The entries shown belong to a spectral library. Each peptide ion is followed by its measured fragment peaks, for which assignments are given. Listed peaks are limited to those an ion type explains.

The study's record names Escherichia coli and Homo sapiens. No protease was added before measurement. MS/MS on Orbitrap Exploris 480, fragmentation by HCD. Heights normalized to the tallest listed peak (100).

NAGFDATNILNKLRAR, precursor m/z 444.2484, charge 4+
120.081 100 Imm-F
158.092 46 a2+
175.119 10 y1+
177.102 54 int(GF-CO)
186.087 24 b2+
205.097 13 int(GF)
320.125 13 int(GFD)
379.245 24 y6++
423.930 15 y11+++
435.786 76 y7++
462.273 10 y12+++
492.328 34 y8++
540.839 18 y9-NH3++
549.350 72 y9++
591.357 14 y10-NH3++
599.873 55 y10++
626.882 10 y11-NH3++
635.392 53 y11++
683.898 14 y12-H2O++
684.396 22 y12-NH3++
692.905 93 y12++
Estimated probability: 99%

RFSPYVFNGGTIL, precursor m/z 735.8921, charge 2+
120.081 100 Imm-F
136.076 27 Imm-Y
187.144 18 int(TI-CO)
215.139 10 int(TI)
245.186 27 y2+
262.119 12 int(FN)
391.210 16 b3+
534.767 14 b9++
623.330 8 a5+
651.326 30 b5+
722.400 32 a6+
750.395 96 b6+
869.469 15 a7+
897.463 42 b7+
1011.507 22 b8+
1068.531 9 b9+
1125.550 18 b10+
1198.604 23 a11+
1208.587 47 b11-H2O+
1226.598 40 b11+
Estimated probability: 99%